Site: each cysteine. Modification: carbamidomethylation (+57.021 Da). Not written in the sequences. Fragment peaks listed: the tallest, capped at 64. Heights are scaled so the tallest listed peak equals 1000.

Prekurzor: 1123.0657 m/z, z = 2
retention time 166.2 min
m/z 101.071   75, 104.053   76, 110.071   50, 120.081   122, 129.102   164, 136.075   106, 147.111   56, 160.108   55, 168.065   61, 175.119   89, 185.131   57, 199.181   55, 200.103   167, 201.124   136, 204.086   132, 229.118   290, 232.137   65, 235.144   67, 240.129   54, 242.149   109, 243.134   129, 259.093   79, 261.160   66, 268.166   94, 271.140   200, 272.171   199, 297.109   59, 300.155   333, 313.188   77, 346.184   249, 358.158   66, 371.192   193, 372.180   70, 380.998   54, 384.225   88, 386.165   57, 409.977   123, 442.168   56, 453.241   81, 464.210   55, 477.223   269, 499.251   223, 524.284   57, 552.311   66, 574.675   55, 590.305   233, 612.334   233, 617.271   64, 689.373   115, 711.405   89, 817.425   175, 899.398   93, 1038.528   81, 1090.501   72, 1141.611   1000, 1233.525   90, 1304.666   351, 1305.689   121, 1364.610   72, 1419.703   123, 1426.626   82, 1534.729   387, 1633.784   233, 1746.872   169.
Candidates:
* DIAAQLIDDYPNVQVIMGGGR	confident
Mods: none
Monoisotopic mass: 2244.1209 Da
Error: -1.8 ppm
Cleavages seen: 12 of 20
From protein: Alkaline phosphatase (DPMN_056982, A0A9D4CUG7)
Observed mass: 2244.117 Da
Assigned peaks:
  300.155 b3
  229.118 b2
  477.223 y5
  346.184 y4
  612.334 b6
  1633.784 y15
  590.305 y6
  499.251 b5
  271.140 int AAQ
  371.192 b4
  817.425 y8
  1746.872 y16
  201.124 a2
  689.373 y7
  136.075 imm. Y
  175.119 y1
  384.225 int IAAQ
  313.188 int AQL
  104.053 imm. M
  101.071 imm. Q
  232.137 y2

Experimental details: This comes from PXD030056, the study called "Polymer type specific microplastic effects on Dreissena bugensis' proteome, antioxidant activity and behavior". Sample: Dreissena rostriformis bugensis. Experimental condition: material: digestive gland. Protease: trypsin. Note that the instrument was Q Exactive HF-X.